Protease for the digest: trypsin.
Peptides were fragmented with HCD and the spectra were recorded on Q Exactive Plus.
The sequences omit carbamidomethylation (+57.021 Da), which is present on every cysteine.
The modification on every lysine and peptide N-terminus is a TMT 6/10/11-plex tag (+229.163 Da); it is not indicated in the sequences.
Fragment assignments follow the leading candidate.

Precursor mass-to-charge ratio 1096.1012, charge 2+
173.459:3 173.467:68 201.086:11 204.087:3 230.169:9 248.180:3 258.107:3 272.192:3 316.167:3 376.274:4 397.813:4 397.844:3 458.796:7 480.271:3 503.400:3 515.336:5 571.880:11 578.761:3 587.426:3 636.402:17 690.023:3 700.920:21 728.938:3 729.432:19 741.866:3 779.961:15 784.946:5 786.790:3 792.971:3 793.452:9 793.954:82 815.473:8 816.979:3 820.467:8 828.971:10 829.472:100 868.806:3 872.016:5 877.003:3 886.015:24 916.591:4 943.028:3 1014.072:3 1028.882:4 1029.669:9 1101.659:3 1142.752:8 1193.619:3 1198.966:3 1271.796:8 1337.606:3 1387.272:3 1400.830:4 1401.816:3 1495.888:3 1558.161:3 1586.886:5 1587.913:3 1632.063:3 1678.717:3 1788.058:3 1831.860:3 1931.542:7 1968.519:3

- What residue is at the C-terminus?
  The residue is alanine (A).

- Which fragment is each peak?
  * 587.426 = b1
* 916.591 = b4
* 1029.669 = b5
* 1142.752 = b6
* 1271.796 = b7
* 1400.830 = b8
* 700.920 = b8^2
* 729.432 = b9^2
* 1586.886 = b10
* 793.954 = b10^2
* 829.472 = b11^2
* 886.015 = b12^2
* 201.086 = y2-H2O
* 784.946 = b10-H2O^2
* 820.467 = b11-H2O^2
* 877.003 = b12-H2O^2
* 943.028 = b13-NH3^2
* 258.107 = int. GEA
* 316.167 = int. ALM
* 230.169 = cleaved tag

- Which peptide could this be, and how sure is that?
  KVTELLEEGEALMAEA
Est. probability: 99%